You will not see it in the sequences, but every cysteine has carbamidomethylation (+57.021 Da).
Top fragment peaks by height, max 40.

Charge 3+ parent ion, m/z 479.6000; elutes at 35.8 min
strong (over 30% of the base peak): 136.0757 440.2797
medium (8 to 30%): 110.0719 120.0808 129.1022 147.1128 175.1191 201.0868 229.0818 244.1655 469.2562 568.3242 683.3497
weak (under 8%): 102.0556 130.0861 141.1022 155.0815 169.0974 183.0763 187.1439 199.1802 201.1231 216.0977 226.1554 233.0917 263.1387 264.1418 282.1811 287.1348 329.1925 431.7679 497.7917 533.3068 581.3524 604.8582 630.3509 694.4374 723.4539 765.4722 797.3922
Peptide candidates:
1. (+42.01)-ADTLDPALLRPGR: 0.90
Mods: acetylation on the N-terminus
Formula: C62H105N19O20
Monoisotopic mass: 1435.7783 Da
Precursor error: -0.1 ppm
Intensity explained: 45%
Species: Homo sapiens
Observed mass: 1435.778 Da
Order not fixed by the main ion series: A1-D2, T3-L4, P6-R10, P11-G12
Fragment ions:
141.1022 internal PA-CO
155.0815 internal PG
169.0974 internal PA
175.1191 y1
201.0868 a2
229.0818 b2
282.1811 internal PAL
329.1925 y3
431.7679 y8-NH3 2+
440.2797 y8 2+
497.7917 y9 2+
581.3524 y5-NH3
604.8582 y11 2+
694.4374 y6-NH3
765.4722 y7-NH3

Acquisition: The sample comes from Homo sapiens. Experimental condition: material: ejaculated spermatozoa. The digesting enzyme was trypsin. Peptide fragmentation: HCD.